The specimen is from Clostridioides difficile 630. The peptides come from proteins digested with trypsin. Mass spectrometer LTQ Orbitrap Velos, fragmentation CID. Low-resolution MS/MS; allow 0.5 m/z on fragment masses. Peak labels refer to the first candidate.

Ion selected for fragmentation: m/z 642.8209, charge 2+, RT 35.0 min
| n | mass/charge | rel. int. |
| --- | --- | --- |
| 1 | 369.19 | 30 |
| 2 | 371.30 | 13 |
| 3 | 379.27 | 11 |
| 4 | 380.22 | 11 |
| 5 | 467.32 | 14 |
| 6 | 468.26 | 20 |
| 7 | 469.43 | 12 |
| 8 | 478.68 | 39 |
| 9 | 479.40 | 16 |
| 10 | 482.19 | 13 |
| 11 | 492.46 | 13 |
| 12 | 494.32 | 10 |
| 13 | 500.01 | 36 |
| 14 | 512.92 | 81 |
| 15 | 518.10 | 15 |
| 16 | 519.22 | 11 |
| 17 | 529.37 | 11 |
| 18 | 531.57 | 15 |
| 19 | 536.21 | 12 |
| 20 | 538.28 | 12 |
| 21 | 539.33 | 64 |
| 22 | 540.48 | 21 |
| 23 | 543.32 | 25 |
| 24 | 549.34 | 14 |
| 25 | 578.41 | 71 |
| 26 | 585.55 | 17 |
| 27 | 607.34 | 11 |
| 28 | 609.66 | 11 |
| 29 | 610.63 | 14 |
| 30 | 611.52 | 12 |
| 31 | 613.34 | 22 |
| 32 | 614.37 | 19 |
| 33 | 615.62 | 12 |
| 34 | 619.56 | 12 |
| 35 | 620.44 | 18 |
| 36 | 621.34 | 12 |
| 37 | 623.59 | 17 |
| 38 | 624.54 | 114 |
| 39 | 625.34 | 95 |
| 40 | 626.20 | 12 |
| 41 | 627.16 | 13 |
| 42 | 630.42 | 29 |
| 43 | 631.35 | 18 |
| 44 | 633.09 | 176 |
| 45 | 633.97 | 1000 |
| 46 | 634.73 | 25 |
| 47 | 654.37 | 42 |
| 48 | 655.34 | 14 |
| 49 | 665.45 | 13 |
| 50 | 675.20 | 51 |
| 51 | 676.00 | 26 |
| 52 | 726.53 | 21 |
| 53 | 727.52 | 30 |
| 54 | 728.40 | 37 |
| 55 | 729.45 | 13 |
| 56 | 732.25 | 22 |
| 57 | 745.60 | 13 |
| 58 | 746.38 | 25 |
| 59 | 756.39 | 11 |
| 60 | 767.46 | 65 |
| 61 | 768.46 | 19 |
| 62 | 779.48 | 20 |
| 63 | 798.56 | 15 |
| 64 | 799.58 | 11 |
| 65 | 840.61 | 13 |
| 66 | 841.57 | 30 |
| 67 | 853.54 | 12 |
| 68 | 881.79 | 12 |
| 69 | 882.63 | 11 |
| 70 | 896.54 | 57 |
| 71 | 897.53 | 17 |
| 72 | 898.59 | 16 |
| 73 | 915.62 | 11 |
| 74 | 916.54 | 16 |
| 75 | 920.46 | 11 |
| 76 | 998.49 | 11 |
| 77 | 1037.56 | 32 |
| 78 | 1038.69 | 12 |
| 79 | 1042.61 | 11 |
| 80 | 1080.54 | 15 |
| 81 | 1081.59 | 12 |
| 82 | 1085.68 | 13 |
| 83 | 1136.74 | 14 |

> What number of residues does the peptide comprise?
Residue count: 11.

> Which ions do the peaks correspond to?
369.19  y3
468.26  y4
512.92  y9^2
539.33  y5
540.48  y5+i
578.41  y10^2
613.34  b5-H2O
633.97  p-H2O^2
654.37  y6
655.34  y6+i
728.40  b6-H2O
729.45  b6-H2O+i
746.38  b6
767.46  y7
768.46  y7+i
896.54  y8
897.53  y8+i

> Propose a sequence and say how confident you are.
EMKEIDAVGHR (0.99)

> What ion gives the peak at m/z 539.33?
It is y5 at m/z 539.33: the last 5 residues (AVGHR), charge 1+.

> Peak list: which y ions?
y3, y4, y5, y6, y7, y8, y9 and y10.

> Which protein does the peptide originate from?
Acetate kinase (ackA, Q18B36), residues 82 to 92.